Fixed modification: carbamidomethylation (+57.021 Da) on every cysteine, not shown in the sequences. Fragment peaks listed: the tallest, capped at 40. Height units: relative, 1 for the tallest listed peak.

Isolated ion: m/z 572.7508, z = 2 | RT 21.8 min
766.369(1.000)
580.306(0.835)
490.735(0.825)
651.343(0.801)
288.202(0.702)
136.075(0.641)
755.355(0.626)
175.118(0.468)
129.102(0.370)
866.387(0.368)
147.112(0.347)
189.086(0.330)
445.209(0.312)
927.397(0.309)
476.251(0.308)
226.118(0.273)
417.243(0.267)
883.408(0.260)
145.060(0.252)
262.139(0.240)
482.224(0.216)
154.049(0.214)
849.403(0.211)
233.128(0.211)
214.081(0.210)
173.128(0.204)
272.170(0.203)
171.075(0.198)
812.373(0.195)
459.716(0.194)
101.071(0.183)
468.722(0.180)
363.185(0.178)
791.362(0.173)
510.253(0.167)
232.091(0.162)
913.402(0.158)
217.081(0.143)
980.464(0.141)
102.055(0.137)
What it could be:
  SGSM[+15.9949]DAYELR (confidence 99%)
Modifications: oxidation on M4
Formula: C46H73N13O19S
Theoretical neutral mass: 1143.4866 Da
Precursor mass error: +0.4 ppm
Matched intensity: 44%
Bond coverage: 8 of 9
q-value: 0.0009
Termini: one end was not made by the enzyme
Stretches of unproven order: S1-G2
Peak identities: immonium E at 102.055, immonium Y at 136.075, b2 at 145.060, y1 at 175.118, b3-H2O at 214.081, b3 at 232.091, y2 at 288.202, y3 at 417.243, y4 at 580.306, y5 at 651.343, y6 at 766.369, y7-CH4SO at 849.403, y7 at 913.402

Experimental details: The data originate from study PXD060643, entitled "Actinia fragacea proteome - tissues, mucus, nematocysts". The biological material was derived from Actinia fragacea. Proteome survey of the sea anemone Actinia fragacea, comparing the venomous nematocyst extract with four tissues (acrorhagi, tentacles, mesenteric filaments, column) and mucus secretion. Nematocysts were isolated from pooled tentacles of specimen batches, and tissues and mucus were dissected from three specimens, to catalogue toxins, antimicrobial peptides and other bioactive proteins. Sample conditions: extract: SDT buffer protein extract, trypsin digest. The proteins had been digested by trypsin. Which instrument? Q Exactive HF.